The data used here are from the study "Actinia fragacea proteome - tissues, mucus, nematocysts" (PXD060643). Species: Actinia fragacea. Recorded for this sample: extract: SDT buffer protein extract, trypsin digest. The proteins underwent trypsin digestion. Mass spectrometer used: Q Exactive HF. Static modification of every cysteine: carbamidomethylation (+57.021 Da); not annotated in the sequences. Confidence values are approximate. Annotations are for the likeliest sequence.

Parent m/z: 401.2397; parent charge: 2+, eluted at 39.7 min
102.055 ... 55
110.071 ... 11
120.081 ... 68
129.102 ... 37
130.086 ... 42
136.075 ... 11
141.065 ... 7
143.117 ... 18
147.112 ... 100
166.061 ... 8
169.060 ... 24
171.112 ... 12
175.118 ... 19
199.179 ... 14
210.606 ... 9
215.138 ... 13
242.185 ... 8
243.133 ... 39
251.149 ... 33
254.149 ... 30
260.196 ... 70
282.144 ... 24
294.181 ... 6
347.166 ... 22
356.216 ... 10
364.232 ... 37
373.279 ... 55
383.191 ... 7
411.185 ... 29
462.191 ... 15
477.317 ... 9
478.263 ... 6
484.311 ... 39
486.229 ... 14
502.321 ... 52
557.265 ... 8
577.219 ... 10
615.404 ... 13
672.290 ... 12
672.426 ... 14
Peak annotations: 147.112 y1+; 260.196 y2+; 373.279 y3+; 502.321 y4+; 615.404 y5+; 672.426 y6+; 129.102 y1-H2O+; 130.086 y1-NH3+; 242.185 y2-H2O+; 484.311 y4-H2O+; 169.060 b2-H2O+; 282.144 b3-H2O+; 411.185 b4-H2O+; 102.055 a1+; 143.117 GL-CO internal; 171.112 GL internal; 215.138 LE-CO internal; 243.133 LE internal; 356.216 LEL internal
First choice: EGLELLK
Match probability: 50%
Competing matches: EGLEILK (25%); EGLELIK (15%); EGIEILK (5%)
I/L variants: identical fragment masses.